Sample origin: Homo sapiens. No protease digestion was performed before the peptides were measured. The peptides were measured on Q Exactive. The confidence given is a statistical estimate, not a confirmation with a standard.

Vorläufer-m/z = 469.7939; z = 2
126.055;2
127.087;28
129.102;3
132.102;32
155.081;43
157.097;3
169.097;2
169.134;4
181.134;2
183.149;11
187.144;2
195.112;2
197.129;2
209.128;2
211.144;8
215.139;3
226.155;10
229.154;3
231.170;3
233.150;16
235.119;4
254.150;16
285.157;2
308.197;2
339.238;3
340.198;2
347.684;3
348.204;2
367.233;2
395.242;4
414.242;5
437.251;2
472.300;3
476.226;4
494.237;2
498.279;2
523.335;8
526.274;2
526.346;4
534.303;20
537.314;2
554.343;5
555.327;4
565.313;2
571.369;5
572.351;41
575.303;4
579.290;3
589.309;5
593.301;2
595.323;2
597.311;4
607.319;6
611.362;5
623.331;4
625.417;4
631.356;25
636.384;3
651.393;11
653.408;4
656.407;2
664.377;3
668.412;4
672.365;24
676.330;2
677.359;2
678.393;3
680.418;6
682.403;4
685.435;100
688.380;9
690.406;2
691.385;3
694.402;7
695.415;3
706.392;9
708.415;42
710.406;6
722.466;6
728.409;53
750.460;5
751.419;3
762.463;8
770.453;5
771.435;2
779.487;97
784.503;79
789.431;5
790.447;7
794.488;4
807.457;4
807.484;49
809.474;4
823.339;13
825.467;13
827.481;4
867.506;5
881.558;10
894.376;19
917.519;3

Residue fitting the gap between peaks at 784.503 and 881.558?
Measured gap 97.055 versus residue mass 97.053: a match to proline (P).

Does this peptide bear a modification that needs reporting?
No, there is none to report.

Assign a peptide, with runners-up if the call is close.
  GPVIRQGVL - firm, 99%

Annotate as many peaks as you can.
y6	685.435
a8	779.487
y7	784.503
b8	807.484
b2	155.081
b7	708.415
y5	572.351
y1	132.102
a2	127.087
b3	254.150
b6	651.393
a3	226.155
y8	881.558
b5	523.335
a7	680.418
b8-H2O++	395.242
y6-NH3	668.412
y5-NH3	555.327
int. PV-CO	169.134
a4	339.238
b7-NH3	691.385
y2	231.170
int. GV-CO	129.102
int. GV	157.097
b7-H2O	690.406
b4	367.233
int. PV	197.129
int. QGV	285.157

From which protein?
Nephrocystin-4 (NPHP4, O75161), residues 40 to 48.

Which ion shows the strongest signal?
m/z 685.435 corresponds to y6, i.e. the last 6 residues (IRQGVL), charge 1+.

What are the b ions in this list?
b2, b3, b4, b5, b6, b7 and b8.

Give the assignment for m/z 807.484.
m/z 807.484 corresponds to b8, i.e. the first 8 residues (GPVIRQGV), charge 1+.